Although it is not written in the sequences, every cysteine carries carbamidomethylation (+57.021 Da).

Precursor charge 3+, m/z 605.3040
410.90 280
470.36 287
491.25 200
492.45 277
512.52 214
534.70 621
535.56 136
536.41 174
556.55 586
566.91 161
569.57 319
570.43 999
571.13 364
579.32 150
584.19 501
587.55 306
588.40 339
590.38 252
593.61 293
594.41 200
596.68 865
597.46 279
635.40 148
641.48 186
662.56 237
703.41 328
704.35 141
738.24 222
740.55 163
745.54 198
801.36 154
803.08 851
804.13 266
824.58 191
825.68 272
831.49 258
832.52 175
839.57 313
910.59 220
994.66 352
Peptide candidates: {"DHM(+15.99)GHLLYQLVQSEK": "very likely"}
Theoretical neutral mass: 1812.8829 Da
Precursor mass error: +4.0 ppm
Explained intensity: 27%
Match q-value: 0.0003
Protein: Eukaryotic translation initiation factor 4 gamma 3 (Eif4g3, Q80XI3)
Location: 1269-1283
Organism: Mus musculus
Observed mass: 1812.890 Da
Residues the ladder does not order: D1-L7, Q12-K15
Marked peaks:
556.55	b9 2+
994.66	y8
703.41	y6
410.90	b7 2+
492.45	b8 2+
825.68	b14-H2O 2+
831.49	y7
590.38	y5
662.56	b11 2+
491.25	y4
832.52	y7 iso1
704.35	y6 iso1

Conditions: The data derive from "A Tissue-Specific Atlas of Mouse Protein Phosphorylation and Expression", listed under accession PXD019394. The sample was taken from Mus musculus. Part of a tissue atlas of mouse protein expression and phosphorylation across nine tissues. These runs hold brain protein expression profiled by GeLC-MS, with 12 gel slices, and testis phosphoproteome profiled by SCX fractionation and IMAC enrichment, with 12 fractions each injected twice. Conditions of this sample: run type: fraction series; material: brain; extract: whole proteome, in-gel tryptic digest; fraction: 3. Protease used: trypsin. The instrument in this experiment was LTQ Orbitrap; ions were fragmented by CID. Expect fragment mass errors of up to 0.5 m/z.